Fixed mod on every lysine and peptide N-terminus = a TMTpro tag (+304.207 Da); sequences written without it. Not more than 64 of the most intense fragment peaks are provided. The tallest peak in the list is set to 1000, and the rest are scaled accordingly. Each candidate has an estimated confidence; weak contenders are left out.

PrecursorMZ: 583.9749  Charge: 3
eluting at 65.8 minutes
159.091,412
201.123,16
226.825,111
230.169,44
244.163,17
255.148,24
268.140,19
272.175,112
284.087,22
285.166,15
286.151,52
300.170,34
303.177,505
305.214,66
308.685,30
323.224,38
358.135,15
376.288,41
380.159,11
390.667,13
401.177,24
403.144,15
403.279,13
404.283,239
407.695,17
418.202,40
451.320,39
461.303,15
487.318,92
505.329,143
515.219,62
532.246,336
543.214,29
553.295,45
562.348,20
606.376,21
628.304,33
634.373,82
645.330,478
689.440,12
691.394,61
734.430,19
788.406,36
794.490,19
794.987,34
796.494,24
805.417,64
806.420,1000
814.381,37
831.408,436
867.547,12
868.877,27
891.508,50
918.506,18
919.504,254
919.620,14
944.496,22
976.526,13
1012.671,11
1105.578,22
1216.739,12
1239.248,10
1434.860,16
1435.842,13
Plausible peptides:
1. VTEGDIWINDQR: confident, 99%
Chemical formula: C70[13C]7H121N19[15N]2O25
Theoretical neutral mass: 1748.9018 Da
Intensity explained: 85%
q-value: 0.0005
Interpreted peaks: 806.420 b5, 303.177 y2, 645.330 y5, 831.408 y6, 159.091 imm W, 532.246 y4, 919.504 b6, 404.283 b1, 505.329 b2, 272.175 internal-IW-28, 487.318 b2-18, 634.373 b3, 305.214 cleaved tag, 515.219 y4-17, 691.394 b4, 286.151 y2-17, 891.508 a6, 376.288 a1, 418.202 y3, 814.381 y6-17, 788.406 b5-18, 300.170 internal-IW, 628.304 y5-17, 401.177 y3-17, 944.496 y7, 1105.578 b7, 606.376 a3, 407.695 y6-17^2, 285.166 y2-18, 403.144 internal-TEGD, 358.135 internal-NDQ

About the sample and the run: Enzymatic digestion was performed using trypsin. Source instrument: Orbitrap Fusion Lumos.